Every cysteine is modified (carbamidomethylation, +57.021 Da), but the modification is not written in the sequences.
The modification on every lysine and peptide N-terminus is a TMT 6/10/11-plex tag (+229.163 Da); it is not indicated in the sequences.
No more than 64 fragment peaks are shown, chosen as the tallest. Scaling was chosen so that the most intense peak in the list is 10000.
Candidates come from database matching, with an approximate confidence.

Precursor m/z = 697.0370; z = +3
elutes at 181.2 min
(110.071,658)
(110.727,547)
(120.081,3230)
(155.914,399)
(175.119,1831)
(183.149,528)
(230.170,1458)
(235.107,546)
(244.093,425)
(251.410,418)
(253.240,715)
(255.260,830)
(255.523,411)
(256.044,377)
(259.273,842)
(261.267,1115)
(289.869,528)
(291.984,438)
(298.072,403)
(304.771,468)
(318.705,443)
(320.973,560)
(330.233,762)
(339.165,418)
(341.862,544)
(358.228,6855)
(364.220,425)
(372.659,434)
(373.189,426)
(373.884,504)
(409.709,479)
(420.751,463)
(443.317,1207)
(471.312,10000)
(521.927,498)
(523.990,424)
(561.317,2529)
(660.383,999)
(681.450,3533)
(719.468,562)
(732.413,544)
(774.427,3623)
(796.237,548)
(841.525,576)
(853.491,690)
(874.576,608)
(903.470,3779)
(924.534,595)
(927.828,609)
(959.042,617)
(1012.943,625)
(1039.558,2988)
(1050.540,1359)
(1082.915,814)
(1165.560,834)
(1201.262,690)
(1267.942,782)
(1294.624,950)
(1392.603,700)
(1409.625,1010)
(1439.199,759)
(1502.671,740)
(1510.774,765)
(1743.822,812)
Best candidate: QLPIN[+0.9840]GADFENVCILR, fairly confident, 90%
Calculated monoisotopic mass: 2088.0877 Da
Precursor error: +0.7 ppm
Bonds covered: 11 of 15
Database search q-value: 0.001
Taxon: Mytilus galloprovincialis
Neutral mass: 2088.089 Da
Residues the ladder does not order: P3-I4, N5-G6, C13-L15
Interpreted peaks:
120.081  immonium F
175.119  y1
230.170  tag ion
244.093  int. EN
330.233  a1
358.228  b1
373.189  int. VCI
443.317  a2
471.312  b2
561.317  y4
660.383  y5
681.450  b4
774.427  y6
853.491  b6
903.470  y7
924.534  b7
1039.558  b8
1050.540  y8
1165.560  y9
1510.774  b12-H2O

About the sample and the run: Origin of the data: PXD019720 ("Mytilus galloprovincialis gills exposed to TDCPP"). Species sampled: Mytilus galloprovincialis. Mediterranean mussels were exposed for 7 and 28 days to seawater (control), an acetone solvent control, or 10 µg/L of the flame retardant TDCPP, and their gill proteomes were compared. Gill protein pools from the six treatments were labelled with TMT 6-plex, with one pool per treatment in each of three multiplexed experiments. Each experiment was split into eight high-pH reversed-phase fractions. Recorded for this sample: run type: fraction series; material: gills; mixed conditions: control, solvent control (acetone) and TDCPP 10 µg/L at 7 and 28 days; extract: high pH reversed-phase peptide fraction; fraction: fraction 4. Digestion of the proteins employed trypsin. The peptides were measured on LTQ Orbitrap Elite.